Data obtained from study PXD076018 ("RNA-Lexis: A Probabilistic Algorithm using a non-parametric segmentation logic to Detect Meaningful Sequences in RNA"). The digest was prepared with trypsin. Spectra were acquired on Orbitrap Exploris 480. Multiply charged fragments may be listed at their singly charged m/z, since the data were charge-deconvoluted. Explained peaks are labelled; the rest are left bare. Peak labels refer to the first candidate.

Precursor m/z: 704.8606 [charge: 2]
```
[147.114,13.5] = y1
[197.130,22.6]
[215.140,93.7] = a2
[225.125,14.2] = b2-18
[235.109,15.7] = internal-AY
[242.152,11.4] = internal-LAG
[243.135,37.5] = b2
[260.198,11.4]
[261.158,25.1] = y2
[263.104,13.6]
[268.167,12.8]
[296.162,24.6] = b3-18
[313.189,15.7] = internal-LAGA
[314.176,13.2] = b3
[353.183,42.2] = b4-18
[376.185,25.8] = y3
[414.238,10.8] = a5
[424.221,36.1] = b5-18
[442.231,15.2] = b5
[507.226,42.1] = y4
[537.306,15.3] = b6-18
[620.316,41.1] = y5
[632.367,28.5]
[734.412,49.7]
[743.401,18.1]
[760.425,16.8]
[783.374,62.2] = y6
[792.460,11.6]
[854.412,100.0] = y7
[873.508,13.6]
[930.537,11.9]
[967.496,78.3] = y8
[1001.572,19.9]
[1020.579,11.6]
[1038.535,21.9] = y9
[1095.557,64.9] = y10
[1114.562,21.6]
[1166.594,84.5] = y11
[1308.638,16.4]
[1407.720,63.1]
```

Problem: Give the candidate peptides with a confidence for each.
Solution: ELAGALAYIMDNK
Assignment confidence: secure, 99%
Not ruled out: none

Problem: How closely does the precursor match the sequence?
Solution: By calculation the m/z is 704.8607, which means an error of -0.1 ppm.

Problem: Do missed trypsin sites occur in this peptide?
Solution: Zero missed sites.

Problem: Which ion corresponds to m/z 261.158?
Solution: m/z 261.158: y2, the last 2 residues (NK), charge 1+.